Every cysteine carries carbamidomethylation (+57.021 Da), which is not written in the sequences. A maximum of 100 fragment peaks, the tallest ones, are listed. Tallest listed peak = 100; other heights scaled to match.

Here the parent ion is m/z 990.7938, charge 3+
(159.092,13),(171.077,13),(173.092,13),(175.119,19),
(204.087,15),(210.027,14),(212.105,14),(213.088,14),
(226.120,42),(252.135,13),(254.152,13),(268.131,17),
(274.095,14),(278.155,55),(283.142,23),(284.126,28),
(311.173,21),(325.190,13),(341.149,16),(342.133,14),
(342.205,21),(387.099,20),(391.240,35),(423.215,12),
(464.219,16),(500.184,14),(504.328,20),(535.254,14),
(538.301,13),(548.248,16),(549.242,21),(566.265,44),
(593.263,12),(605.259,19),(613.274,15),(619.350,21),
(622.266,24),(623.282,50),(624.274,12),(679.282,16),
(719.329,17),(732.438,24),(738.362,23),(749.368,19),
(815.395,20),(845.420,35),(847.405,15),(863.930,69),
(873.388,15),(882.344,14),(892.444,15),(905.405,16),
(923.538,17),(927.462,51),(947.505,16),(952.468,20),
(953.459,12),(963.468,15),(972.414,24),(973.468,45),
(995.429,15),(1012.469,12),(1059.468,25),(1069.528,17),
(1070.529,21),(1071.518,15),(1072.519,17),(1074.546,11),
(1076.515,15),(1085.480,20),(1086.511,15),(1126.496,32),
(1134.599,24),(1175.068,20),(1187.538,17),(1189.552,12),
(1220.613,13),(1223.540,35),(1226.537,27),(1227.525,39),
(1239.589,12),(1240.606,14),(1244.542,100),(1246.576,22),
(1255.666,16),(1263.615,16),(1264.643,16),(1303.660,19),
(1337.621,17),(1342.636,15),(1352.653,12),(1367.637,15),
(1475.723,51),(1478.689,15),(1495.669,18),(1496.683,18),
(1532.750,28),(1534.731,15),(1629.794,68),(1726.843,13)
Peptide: GPEGPQGP(ox)P(ox)GH(ox)QGPPGPDECEILDIIMK
Assignment confidence: very low
Alternative assignments: GPEGP(ox)QGP(ox)P(ox)GHQGPPGPDECEILDIIMK [very low]
Observed mass: 2969.360 Da
Ions assigned (first sequence):
252.135: int(GPP)
278.155: y2
283.142: int(GPQ)
284.126: b3
341.149: b4
342.133: int(PDE)
342.205: int(ILD)
391.240: y3
464.219: int(PPGPD)
504.328: y4
548.248: b6-H2O
549.242: b6-NH3
566.265: b6
593.263: int(PPGPDE)
619.350: y5
622.266: int(P(ox)P(ox)GH(ox)QG)
623.282: b7
732.438: y6
738.362: y12^2
815.395: y14^2
863.930: y15^2
892.444: y16^2
1059.468: b11
1134.599: y9
1226.537: b13-H2O
1227.525: b13-NH3
1244.542: b13
1475.723: y12
1495.669: b16
1496.683: b16 iso1
1532.750: y13
1629.794: y14
1726.843: y15

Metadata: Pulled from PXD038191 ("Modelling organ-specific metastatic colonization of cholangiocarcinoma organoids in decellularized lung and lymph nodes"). The biological material was derived from Homo sapiens. Experimental condition: material: decellularized lung tissue. Digestion protease: trypsin. Measured on Orbitrap Fusion Lumos (HCD).